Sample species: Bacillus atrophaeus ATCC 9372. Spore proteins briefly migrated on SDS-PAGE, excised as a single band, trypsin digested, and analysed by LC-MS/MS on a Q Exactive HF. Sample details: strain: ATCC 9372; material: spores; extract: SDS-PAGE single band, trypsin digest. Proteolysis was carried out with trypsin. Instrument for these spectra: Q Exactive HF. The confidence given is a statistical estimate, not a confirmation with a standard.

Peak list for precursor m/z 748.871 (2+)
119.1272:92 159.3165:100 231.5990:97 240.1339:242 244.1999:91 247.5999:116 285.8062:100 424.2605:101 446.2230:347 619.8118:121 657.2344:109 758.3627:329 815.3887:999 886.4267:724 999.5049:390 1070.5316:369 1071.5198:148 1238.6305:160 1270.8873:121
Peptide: GSNPAALAGPNTPSDK, fairly confident
Molecular formula: C62H101N19O24
Bond coverage: 7 of 15
From protein: Peptidoglycan glycosyltransferase (Penicillin-binding proteins 1A and 1B) (BATR1942_09020, A0ABN3ZBA4)
Taxon: Bacillus atrophaeus
Neutral mass: 1495.727 Da
Order taken from the database: G1-N3, P4-A5, P10-T12, P13-K16
Peak labels: 240.1339 (internal PAA) | 446.2230 (y4+) | 619.8118 (y13++) | 758.3627 (y7+) | 815.3887 (y8+) | 886.4267 (y9+) | 999.5049 (y10+) | 1070.5316 (y11+) | 1238.6305 (y13+)